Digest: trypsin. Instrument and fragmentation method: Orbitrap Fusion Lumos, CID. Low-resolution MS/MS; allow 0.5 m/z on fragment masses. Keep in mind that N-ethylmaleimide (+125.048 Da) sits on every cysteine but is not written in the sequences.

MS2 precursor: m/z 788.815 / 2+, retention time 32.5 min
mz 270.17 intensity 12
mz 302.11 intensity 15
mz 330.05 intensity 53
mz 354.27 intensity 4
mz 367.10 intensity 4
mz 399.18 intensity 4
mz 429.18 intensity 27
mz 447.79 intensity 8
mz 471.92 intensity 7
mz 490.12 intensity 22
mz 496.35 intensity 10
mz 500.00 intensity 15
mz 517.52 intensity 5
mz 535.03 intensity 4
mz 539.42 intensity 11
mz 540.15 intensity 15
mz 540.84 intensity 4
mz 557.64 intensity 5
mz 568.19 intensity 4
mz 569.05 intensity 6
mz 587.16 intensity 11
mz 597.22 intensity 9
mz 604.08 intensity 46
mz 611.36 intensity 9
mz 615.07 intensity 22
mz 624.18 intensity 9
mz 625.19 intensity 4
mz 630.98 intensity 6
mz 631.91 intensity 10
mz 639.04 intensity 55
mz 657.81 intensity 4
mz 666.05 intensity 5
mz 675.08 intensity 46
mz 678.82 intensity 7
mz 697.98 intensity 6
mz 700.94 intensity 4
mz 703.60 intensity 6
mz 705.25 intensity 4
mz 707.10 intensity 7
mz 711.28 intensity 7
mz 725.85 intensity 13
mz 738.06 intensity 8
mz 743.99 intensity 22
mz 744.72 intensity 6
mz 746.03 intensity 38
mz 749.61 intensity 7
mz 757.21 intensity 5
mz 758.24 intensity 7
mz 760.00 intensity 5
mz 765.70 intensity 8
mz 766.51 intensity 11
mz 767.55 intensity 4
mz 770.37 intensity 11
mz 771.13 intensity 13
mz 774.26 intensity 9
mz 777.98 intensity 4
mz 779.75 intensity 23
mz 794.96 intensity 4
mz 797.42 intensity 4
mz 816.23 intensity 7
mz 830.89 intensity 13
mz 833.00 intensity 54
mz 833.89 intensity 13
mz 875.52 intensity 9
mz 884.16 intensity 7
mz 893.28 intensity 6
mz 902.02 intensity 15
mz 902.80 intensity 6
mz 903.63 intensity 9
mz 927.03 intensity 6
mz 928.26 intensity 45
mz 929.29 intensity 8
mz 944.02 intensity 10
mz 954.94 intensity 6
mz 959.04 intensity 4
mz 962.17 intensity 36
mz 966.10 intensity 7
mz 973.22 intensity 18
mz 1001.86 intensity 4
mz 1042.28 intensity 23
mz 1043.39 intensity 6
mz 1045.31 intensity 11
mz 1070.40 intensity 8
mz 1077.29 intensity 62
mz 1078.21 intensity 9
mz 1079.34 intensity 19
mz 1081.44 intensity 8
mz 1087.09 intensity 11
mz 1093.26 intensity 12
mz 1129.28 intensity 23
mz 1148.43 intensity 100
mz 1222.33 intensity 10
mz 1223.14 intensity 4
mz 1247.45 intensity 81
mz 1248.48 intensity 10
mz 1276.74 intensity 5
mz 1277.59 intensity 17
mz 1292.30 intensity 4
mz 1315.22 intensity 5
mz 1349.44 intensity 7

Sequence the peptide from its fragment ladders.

Neutral precursor mass: 1575.615 Da, from m/z 788.815 at charge 2+.

y series, read from the C-terminus, starting from water plus a proton (19.018):
y? 490.12: +471.10 = an unassigned stretch
y? 604.08: +113.96 = N
y? 675.08: +71.00 = A
y? 746.03: +70.95 = A
y? 833.00: +86.97 = S
y? 962.17: +129.17 = E
y? 1077.29: +115.12 = D
y? 1148.43: +71.14 = A
y? 1247.45: +99.02 = V
Step from the last y ion to MH+: 329.17 = a gap that fits C(+125.05) + T (order open)

The b-ion series, read from the N-terminus, with a start of 1.007 (one proton):
b2 330.05: +329.04 = a gap that fits C(+125.05) + T (order open)
b3 429.18: +99.13 = V
b4 500.00: +70.82 = A
b5 615.07: +115.07 = D
b6 743.99: +128.92 = E
b8 902.02: +158.03 = a gap that fits A + S, or G + T (order open)
b9 973.22: +71.20 = A
b10 1087.09: +113.87 = N
b11 1315.22: +228.13 = C(+125.05)
Remaining mass between the last b ion and MH+ - H2O: 243.39 = a gap that fits D + K/Q, or E + N, or G + W, or R + S (order open)

Combined: [gap 329.04]VADESAANC[gap 243.39]. These steps give only the mass of each gap.

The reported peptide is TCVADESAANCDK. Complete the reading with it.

329.04 Da is TC[Nethylmaleimide], whose residues add up to 329.105.
243.39 Da is DK, whose residues add up to 243.122.
Calculated mass 1575.618 Da; observed 1575.615 Da.

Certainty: very strong
Fragment annotation: a_2 at 302.11; b_2 at 330.05; b_3 at 429.18; y_3 at 490.12; b_4 at 500.00; a_5 or y_4-17 at 587.16; b_5-18 at 597.22; y_4 at 604.08; b_5 at 615.07; y_11^2+ at 624.18; y_5 at 675.08; b_6 at 743.99; y_6 at 746.03; parent-18^2+ at 779.75; y_7-17 at 816.23; y_7 at 833.00; y_7 13C at 833.89; b_8-18 at 884.16; b_8 at 902.02; y_8 at 962.17; b_9 at 973.22; y_9 at 1077.29; y_9 13C at 1078.21; b_10 at 1087.09; y_10 at 1148.43; y_11 at 1247.45; y_11 13C at 1248.48; b_11 at 1315.22